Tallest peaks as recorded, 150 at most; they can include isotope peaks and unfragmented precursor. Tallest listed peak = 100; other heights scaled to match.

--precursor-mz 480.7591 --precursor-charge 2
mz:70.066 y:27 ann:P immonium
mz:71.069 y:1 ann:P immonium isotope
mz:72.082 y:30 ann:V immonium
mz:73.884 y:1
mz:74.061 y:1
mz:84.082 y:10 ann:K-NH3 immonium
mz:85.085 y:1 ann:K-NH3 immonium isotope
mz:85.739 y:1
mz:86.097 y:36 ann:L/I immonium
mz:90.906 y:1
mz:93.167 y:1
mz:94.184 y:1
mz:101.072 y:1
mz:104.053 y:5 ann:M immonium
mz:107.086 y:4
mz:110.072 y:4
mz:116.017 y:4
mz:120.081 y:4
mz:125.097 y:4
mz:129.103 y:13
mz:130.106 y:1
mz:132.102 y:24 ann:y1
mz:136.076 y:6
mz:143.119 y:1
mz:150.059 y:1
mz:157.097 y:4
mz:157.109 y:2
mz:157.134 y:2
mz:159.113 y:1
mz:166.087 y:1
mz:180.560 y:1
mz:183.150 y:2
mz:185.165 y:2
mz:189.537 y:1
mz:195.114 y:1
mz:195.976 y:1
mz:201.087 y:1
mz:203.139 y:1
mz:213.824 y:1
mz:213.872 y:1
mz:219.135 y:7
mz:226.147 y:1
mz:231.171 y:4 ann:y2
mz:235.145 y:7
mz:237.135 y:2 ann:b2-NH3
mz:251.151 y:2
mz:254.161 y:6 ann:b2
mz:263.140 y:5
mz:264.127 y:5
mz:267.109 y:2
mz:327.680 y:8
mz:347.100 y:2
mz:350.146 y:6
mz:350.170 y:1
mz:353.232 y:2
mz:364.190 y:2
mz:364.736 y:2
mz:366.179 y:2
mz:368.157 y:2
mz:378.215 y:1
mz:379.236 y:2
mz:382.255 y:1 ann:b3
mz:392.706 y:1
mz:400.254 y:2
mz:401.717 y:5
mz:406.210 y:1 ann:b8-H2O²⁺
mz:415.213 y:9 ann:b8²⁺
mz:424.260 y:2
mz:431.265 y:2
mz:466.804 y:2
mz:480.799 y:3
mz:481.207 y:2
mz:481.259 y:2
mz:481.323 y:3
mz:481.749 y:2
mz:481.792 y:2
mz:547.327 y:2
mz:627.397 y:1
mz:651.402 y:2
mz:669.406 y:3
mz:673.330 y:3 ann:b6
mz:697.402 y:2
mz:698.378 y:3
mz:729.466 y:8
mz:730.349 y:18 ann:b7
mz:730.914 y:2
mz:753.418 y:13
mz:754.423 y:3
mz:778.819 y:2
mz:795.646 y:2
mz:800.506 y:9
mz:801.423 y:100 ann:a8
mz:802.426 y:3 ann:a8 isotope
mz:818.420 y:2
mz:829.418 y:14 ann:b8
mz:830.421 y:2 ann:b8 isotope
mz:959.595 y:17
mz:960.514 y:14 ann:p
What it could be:
* RPKGCMGVL | 98%
Molecular formula: C40H73N13O10S2
Theoretical neutral mass: 959.5045 Da
Precursor mass error: -0.9 ppm
Bonds covered: 5 of 8

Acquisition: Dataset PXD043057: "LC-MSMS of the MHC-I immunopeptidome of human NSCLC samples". Organism of origin: Homo sapiens. Sample details: material: lung tumor tissue; clinical group: non-small cell lung carcinoma; extract: MHC class I immunoprecipitation (W6/32), eluted peptides. Keep in mind that nobody digested this sample with a protease before measuring it. Instrument: orbitrap.